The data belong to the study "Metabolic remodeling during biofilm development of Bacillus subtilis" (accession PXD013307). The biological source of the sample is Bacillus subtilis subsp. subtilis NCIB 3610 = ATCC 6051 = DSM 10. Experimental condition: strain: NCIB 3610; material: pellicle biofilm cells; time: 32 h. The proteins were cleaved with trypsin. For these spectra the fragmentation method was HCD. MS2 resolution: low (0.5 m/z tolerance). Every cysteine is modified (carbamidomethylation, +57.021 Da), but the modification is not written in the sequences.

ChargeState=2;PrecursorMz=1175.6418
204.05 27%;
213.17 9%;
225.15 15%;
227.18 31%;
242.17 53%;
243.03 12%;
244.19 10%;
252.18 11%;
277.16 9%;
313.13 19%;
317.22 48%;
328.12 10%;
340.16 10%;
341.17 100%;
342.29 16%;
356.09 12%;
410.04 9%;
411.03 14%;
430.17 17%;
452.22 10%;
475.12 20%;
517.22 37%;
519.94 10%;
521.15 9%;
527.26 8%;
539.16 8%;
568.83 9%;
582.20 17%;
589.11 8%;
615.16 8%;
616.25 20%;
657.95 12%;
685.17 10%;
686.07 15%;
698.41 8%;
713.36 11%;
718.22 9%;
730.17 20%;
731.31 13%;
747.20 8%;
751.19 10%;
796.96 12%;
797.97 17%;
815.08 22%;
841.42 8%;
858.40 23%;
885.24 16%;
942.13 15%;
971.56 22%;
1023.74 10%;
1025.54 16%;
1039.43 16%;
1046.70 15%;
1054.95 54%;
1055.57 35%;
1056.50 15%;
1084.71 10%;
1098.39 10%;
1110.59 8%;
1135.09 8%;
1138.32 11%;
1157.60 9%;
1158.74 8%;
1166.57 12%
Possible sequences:
* LQPENPTM(ox)EPIILQNVSILGK [very strong, 99%]
Explained intensity: 36% | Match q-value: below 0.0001 | Organism: Bacillus subtilis | Neutral mass: 2349.269 Da
Peaks accounted for: y2 204.05; y3 317.22; y4 430.17; y5 517.22; y6 616.25; y8 858.40; y9 971.56; y10 1084.71; y17^2 942.13; y19^2 1054.95; b2 242.17; b5 582.20; y7-NH3 713.36; y8-NH3 841.42; b9-NH3 1039.43; prec-H2O^2 1166.57